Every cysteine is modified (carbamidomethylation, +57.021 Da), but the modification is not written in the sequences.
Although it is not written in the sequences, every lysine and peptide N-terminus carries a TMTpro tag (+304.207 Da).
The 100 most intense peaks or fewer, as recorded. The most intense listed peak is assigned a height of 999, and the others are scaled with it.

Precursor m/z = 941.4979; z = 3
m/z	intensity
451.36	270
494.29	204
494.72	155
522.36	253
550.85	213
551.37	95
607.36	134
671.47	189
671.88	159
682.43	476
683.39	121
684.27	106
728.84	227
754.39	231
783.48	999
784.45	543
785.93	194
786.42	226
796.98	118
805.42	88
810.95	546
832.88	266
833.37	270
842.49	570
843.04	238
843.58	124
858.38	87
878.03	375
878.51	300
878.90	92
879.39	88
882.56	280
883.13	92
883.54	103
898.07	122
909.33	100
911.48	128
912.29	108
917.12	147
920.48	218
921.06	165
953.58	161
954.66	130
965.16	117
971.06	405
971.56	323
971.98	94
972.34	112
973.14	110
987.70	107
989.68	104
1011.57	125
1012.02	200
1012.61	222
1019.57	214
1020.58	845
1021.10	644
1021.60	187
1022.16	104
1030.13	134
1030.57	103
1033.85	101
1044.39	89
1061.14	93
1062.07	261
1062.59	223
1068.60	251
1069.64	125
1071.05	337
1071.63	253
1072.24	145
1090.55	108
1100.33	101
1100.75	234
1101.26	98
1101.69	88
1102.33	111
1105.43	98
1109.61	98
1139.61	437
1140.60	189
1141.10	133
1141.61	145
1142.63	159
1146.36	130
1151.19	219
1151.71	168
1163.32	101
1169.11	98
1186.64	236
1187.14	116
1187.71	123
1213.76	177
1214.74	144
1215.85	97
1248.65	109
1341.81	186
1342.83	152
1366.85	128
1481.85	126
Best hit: HISCNALLQDNIADAVTCAK
Posterior probability: 99%
Modified residues: only the fixed ones; Mass error: +0.2 ppm; Explained intensity: 46%; Measured neutral mass: 2821.472 Da; Specificity: one end was not made by the enzyme
Interpreted peaks:
- y1+, 451.36
- b6++, 494.29
- y2+, 522.36
- b7++, 550.85
- b8++, 607.36
- b9++, 671.47
- y3+, 682.43
- y3+ M+1, 683.39
- b10++, 728.84
- y4+, 783.48
- y4+ M+1, 784.45
- b11++, 785.93
- y12++, 805.42
- b12++, 842.49
- b13++, 878.03
- y5+, 882.56
- y6+, 953.58
- b15++, 971.06
- b16++, 1020.58
- y7+, 1068.60
- y7+ M+1, 1069.64
- b17++, 1071.05
- y8+, 1139.61
- y8+ M+1, 1140.60
- b18++, 1151.19
- b19++, 1186.64
- b8+, 1213.76
- b8+ M+1, 1214.74
- b9+, 1341.81
- b9+ M+1, 1342.83
- y10+, 1366.85
- y11+, 1481.85

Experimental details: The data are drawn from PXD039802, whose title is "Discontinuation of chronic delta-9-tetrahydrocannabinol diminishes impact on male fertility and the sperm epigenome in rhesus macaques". Species sampled: Macaca mulatta. Recorded for this sample: run type: fraction series; material: seminal fluid; mixed conditions: pre-THC, moderate THC, heavy THC and post-discontinuation samples plus pooled reference. The enzyme used for digestion was trypsin. Mass spectrometer: Orbitrap Fusion. Low-resolution MS/MS; allow 0.5 m/z on fragment masses.